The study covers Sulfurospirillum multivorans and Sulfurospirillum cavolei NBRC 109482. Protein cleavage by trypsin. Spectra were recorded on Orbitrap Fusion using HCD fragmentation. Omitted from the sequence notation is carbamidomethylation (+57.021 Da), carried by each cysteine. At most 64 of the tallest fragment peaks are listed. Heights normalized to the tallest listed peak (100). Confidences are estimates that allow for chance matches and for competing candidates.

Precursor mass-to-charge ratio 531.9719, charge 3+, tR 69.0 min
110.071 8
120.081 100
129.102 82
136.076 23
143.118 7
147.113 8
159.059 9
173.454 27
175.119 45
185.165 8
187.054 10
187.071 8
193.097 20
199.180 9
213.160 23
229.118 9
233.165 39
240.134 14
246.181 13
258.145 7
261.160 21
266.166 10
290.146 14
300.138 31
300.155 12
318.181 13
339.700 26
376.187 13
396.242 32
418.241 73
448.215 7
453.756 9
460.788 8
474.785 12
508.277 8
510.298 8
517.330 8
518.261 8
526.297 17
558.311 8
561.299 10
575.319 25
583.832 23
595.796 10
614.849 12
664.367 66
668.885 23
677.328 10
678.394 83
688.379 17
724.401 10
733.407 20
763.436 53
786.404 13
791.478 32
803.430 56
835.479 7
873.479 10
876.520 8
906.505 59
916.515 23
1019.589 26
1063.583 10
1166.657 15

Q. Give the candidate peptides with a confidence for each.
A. KEGLFLDLFIKDR (very high, 99%)

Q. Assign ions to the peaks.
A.
175.119: y1
290.146: y2
418.241: y3
266.166: y4^2
678.394: y5
339.700: y5^2
791.478: y6
396.242: y6^2
906.505: y7
453.756: y7^2
1019.589: y8
510.298: y8^2
1166.657: y9
583.832: y9^2
668.885: y11^2
733.407: y12^2
258.145: b2
575.319: b5
803.430: b7
916.515: b8
1063.583: b9
724.401: y12-18^2
240.134: b2-18
786.404: b7-17
526.297: prec-17^3
187.071: int(EG)
229.118: int(LD)
233.165: int(LF-28)
261.160: int(LF)
300.155: int(EGL)
318.181: int(GLF)
376.187: int(FLD)
120.081: imm. F

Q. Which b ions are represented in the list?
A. b2, b5, b7, b8 and b9.

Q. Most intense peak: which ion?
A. The peak at m/z 120.081 is assigned to imm. F, which represents the immonium ion of phenylalanine.